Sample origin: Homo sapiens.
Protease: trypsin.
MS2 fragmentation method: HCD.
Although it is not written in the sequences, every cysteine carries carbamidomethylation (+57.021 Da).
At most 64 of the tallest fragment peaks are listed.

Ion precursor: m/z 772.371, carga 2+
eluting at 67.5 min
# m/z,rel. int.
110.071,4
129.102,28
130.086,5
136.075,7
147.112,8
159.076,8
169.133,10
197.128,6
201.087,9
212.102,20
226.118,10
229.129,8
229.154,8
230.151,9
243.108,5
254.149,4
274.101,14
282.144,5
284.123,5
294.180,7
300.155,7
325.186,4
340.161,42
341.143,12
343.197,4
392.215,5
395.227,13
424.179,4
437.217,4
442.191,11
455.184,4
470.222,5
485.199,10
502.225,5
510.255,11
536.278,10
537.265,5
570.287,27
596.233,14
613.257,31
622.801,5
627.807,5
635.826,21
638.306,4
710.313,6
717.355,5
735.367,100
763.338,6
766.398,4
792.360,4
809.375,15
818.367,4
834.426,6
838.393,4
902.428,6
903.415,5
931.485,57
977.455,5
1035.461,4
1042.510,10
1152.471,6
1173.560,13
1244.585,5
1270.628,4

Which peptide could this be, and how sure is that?
TGDPNQPVPQDTKF (0.99)

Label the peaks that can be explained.
b2 159.076
int. PV-CO 169.133
int. PV 197.128
int. PN 212.102
int. QP 226.118
int. TK 230.151
int. NQ 243.108
b3 274.101
y2 294.180
int. QPV 325.186
int. PNQ 340.161
int. PQD 341.143
y3 395.227
int. PQDT 442.191
int. DPNQ 455.184
b5 485.199
y4 510.255
int. PNQPV 536.278
int. PVPQD 537.265
int. PQDTK 570.287
b6-NH3 596.233
b6 613.257
y11^2 635.826
y5 638.306
b7 710.313
y6-H2O 717.355
y6 735.367
b8-NH3 792.360
b8 809.375
y7 834.426
y8 931.485
y9-NH3 1042.510
y11 1270.628

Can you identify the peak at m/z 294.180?
m/z 294.180 is y2: the last 2 residues (KF), charge 1+.

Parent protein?
Neuroligin-1 (NLGN1, Q8N2Q7), residues 589 to 602 (shared; other genes: 3).

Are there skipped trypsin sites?
Number missed: 1, directly after K13.

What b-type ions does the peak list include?
b2, b3, b5, b6, b7 and b8.